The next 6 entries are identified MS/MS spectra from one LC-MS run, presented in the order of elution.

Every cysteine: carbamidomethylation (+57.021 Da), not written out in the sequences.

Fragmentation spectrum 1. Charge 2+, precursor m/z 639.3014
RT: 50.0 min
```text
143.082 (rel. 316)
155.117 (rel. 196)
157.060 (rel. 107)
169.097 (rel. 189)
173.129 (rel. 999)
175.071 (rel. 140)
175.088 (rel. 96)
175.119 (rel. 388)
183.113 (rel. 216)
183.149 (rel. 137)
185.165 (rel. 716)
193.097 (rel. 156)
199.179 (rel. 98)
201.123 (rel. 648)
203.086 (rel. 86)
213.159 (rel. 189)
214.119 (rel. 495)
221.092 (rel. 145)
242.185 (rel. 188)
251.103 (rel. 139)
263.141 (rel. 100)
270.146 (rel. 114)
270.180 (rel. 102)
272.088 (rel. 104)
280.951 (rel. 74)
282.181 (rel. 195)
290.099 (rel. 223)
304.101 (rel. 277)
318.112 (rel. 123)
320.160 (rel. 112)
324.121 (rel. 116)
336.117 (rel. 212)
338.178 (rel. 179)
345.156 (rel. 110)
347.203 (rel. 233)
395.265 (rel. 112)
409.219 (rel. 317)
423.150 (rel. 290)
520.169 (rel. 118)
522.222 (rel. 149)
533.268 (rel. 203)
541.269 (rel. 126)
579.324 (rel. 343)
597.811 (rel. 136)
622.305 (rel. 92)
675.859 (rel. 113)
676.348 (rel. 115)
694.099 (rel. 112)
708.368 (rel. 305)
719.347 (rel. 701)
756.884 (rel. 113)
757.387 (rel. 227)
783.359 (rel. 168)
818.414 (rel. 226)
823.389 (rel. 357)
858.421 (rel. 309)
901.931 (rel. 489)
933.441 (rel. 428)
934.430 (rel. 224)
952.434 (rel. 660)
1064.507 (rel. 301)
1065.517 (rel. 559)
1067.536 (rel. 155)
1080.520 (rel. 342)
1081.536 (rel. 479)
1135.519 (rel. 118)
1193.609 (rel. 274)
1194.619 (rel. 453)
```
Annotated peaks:
| m/z | ion |
|---|---|
| 175.119 | y1 +R |
| 347.203 | y3 +TA |
| 533.268 | y5 +AD |
| 719.347 | y6 +W |
| 818.414 | y7 +V |
| 933.441 | y8 +D |
| 1135.519 | y10 +AM |
| 143.082 | b2 +AA |
| 214.119 | b3 +A |
| 345.156 | b4 +M |
Likeliest peptide: AAAMDVWADTAR 99%
Mods: none | Precursor mass error: +1.0 ppm | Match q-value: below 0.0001 | Protein match: Protein transport protein sec16 (SEC16A, F1N6K7)
Apparently also in the isolation window: LSSDYGVLKEDEGIAYR/3 at m/z 638.99, with b2 201.123, y3 409.219, y5 579.324, y6 708.368, y7 823.389, y8 952.434, y10 1193.609

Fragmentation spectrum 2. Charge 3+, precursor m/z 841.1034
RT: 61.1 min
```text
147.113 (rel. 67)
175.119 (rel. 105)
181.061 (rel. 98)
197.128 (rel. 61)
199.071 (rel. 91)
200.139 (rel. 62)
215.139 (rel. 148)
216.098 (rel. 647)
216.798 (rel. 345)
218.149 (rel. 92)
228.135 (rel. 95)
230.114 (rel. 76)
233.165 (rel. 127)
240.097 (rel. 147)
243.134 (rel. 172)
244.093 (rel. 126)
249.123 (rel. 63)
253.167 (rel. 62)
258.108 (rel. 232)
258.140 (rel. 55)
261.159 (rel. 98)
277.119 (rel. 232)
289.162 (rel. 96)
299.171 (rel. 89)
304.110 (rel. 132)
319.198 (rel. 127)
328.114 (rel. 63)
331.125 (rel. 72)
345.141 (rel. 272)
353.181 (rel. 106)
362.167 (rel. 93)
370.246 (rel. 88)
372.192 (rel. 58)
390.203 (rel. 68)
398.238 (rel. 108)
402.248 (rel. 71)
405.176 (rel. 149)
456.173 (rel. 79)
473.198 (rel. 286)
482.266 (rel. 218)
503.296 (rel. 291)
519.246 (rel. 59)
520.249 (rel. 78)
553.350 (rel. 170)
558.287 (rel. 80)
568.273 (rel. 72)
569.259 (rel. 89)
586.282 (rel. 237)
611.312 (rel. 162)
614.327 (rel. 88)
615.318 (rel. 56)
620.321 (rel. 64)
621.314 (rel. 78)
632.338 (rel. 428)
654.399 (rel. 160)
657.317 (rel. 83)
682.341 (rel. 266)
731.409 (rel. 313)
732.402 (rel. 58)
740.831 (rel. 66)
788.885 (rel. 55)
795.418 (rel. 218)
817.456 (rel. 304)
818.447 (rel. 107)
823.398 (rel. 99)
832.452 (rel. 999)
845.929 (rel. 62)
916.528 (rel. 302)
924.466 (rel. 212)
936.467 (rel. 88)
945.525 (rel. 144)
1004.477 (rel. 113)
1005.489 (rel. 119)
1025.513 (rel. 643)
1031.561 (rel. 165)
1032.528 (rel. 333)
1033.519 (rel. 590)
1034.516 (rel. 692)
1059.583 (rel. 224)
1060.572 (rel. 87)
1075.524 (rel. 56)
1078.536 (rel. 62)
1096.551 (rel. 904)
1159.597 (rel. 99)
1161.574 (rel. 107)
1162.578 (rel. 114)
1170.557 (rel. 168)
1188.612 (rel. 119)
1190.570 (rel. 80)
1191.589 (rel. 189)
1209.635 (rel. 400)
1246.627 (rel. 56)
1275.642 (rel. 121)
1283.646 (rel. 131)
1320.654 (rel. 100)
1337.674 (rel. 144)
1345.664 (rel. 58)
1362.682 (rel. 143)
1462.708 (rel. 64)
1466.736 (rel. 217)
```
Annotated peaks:
| m/z | ion |
|---|---|
| 175.119 | y1 +R |
| 289.162 | y2 +N |
| 402.248 | y3 +L |
| 503.296 | y4 +T |
| 632.338 | y5 +E |
| 731.409 | y6 +V |
| 832.452 | y7 +T |
| 945.525 | y8 +I |
| 1059.583 | y9 +N |
| 1188.612 | y10 +E |
| 1275.642 | y11 +S |
| 1362.682 | y12 +S |
| 1034.516 | y18++ |
| 553.350 | b5 |
| 654.399 | b6 +T |
| 817.456 | b7 +Y |
| 916.528 | b8 +V |
| 1031.561 | b9 +D |
| 1159.597 | b10 +Q |
| 1246.627 | b11 +S |
| 1462.708 | b13 +SE |
| 788.885 | b14++ +N |
| 614.327 | y5-H2O |
| 615.318 | y5-NH3 |
| 1345.664 | y12-NH3 |
| 1025.513 | y18-H2O++ |
| 253.167 | b2-NH3 |
| 936.467 | b17-H2O++ |
| 331.125 | int(DQS) |
Likeliest peptide: LRSPVTYVDQSSENITVETLNR 99%
Mods: none | Precursor mass error: +2.5 ppm | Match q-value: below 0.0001 | Protein match: Amine oxidase [flavin-containing] A (MAOA, P21398)

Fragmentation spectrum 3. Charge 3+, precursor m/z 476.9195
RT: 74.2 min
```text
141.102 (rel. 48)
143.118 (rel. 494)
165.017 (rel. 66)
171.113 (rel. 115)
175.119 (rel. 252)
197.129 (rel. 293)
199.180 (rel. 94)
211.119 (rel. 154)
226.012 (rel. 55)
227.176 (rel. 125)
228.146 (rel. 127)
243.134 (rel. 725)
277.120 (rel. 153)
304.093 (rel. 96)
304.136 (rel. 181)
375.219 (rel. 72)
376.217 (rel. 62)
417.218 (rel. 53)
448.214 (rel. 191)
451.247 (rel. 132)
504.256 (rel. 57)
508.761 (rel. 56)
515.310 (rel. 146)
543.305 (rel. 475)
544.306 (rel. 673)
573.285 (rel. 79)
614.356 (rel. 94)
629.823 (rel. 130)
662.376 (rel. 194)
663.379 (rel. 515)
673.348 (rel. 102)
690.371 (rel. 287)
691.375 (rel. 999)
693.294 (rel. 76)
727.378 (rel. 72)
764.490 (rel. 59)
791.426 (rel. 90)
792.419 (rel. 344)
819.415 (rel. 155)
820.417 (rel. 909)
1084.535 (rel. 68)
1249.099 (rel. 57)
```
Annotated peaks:
| m/z | ion |
|---|---|
| 175.119 | y1 +R |
| 451.247 | y7++ |
| 508.761 | y8++ +D |
| 573.285 | y9++ +E |
| 629.823 | y10++ +L |
| 171.113 | b2 +GL |
| 143.118 | a2 |
Likeliest peptide: GLLEDLRNDLDR 90%
Mods: none | Precursor mass error: -0.1 ppm | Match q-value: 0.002 | Protein match: Cytoskeleton associated protein 4 (CKAP4, F1ME65)

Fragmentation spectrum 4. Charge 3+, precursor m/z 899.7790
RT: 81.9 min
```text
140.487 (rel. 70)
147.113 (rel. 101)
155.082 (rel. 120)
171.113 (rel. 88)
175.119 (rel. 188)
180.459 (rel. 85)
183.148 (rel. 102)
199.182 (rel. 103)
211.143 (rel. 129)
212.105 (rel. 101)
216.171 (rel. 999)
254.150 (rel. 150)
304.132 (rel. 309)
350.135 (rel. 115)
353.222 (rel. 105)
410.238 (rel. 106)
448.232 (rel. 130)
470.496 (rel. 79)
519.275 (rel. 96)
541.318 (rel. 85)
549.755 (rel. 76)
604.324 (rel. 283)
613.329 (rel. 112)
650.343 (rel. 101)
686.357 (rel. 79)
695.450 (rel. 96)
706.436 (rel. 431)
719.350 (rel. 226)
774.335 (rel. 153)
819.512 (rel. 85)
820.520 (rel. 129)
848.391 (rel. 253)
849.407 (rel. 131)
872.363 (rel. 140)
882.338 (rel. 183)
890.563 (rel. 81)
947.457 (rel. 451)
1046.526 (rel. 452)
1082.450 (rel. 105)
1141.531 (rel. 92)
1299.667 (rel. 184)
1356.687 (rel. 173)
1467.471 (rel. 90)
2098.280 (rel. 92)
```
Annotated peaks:
| m/z | ion |
|---|---|
| 175.119 | y1 +R |
| 448.232 | y3 +CI |
| 604.324 | y5 +GV |
| 719.350 | y6 +D |
| 848.391 | y7 +E |
| 947.457 | y8 +V |
| 1046.526 | y9 +V |
| 1299.667 | y12 +PGV |
| 650.343 | y12++ |
| 1356.687 | y13 +G |
| 171.113 | b2 +IG |
| 774.335 | b7 |
| 1141.531 | b11 |
| 212.105 | int(GPG) |
| 254.150 | int(PGV) |
Likeliest peptide: IGENCSIGPNVSLGPGVVVEDGVCIR 90%
Mods: only the fixed ones | Precursor mass error: -4.1 ppm | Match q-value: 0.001 | Protein match: Mannose-1-phosphate guanylyltransferase catalytic subunit beta (GMPPB, Q2YDJ9)

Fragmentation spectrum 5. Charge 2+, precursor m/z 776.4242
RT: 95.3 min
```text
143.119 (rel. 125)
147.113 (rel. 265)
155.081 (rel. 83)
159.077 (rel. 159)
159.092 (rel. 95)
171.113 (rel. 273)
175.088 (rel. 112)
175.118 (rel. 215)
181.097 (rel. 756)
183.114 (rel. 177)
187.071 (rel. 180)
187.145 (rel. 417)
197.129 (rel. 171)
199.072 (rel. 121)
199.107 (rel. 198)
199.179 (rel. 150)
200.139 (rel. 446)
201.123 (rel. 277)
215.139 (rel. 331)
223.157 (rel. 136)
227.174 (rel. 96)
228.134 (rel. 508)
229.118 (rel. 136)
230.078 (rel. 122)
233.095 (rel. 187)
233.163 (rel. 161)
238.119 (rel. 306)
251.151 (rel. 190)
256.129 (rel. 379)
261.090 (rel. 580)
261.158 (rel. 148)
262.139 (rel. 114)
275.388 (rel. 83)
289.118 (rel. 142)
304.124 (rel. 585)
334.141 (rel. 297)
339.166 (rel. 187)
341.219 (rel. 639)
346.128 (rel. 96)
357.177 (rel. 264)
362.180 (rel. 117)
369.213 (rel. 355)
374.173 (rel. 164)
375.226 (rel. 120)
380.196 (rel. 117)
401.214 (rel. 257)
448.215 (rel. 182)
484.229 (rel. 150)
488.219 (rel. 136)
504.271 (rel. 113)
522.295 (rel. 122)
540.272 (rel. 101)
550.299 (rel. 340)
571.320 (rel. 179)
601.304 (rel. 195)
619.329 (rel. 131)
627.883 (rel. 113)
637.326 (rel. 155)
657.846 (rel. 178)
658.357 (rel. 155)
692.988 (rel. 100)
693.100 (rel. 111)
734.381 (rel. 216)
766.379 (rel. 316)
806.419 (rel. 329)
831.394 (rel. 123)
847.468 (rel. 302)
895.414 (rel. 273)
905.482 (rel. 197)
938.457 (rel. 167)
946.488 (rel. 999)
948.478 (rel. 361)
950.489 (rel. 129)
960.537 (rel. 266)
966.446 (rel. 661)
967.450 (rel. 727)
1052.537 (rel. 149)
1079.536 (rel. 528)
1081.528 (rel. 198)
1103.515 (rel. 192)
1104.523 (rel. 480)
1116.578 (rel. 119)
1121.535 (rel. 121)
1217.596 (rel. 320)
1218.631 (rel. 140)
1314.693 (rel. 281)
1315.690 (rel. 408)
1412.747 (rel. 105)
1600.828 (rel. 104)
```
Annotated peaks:
| m/z | ion |
|---|---|
| 175.118 | y1 +R |
| 401.214 | y3 +PE |
| 571.320 | y5 +GL |
| 734.381 | y6 +Y |
| 847.468 | y7 +L |
| 960.537 | y8 +I |
| 215.139 | b2 +TL |
| 197.129 | b2-H2O |
| 187.145 | a2 |
Likeliest peptide: TLYDVILYGLPER 90%
Mods: none | Precursor mass error: -0.4 ppm | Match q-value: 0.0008 | Protein match: Iron-sulfur cluster assembly factor IBA57, mitochondrial (IBA57, E1BC94)

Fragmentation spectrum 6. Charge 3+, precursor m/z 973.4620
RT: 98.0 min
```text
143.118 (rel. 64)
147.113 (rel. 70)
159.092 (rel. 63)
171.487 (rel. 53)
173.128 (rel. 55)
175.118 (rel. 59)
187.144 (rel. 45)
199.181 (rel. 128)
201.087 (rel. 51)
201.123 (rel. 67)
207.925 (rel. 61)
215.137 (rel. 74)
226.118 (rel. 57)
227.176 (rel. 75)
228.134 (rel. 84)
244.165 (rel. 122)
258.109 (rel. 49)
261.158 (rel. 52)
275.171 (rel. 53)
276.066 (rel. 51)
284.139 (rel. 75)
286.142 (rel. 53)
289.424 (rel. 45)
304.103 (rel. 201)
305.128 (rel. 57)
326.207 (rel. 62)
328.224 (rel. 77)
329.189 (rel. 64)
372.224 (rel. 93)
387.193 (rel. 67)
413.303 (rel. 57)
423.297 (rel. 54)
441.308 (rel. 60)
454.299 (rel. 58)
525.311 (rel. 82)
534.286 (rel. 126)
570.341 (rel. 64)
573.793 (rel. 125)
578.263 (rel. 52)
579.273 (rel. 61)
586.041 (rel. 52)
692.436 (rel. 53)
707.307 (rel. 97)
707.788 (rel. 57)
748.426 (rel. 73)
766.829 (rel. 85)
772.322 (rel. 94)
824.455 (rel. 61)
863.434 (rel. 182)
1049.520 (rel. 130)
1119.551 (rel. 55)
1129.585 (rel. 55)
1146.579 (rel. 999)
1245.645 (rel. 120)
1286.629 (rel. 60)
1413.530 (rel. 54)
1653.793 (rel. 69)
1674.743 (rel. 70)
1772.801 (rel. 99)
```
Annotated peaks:
| m/z | ion |
|---|---|
| 147.113 | y1 +K |
| 275.171 | y2 +Q |
| 534.286 | y5 +SAT |
| 748.426 | y7 +TL |
| 863.434 | y8 +D |
| 1049.520 | y9 +W |
| 1146.579 | y10 +P |
| 573.793 | y10++ |
| 1245.645 | y11 +V |
| 201.087 | b2 +AE |
| 258.109 | b3 +G |
| 707.307 | b13++ |
| 1772.801 | b16 +FIV |
| 772.322 | b14-NH3++ |
| 173.128 | int(LS-CO) |
| 187.144 | int(IT-CO) |
| 201.123 | int(LS) |
| 215.137 | int(IT) |
| 261.158 | int(FI) |
| 276.066 | int(CD) |
| 284.139 | int(PW) |
| 328.224 | int(ITL) |
| 159.092 | imm W |
Likeliest peptide: AEGNGNMHITLCDFIVPWDTLSATQK 90%
Mods: only the fixed ones | Precursor mass error: -3.3 ppm | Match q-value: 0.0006

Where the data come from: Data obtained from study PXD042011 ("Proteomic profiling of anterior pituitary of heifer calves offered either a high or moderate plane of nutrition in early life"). Source organism: Bos taurus. Frozen pituitary tissue was bead-homogenised and the protein extracted, then digested with the PreOmics iST kit. Label-free LC-MS/MS used an M-Class UPLC coupled to a Q Exactive HF-X in random order. Proteins were quantified with MaxQuant. Recorded for this sample: material: anterior pituitary; treatment: high plane of nutrition; time: 21 weeks of age. The proteins underwent trypsin digestion. Fragmentation | HCD.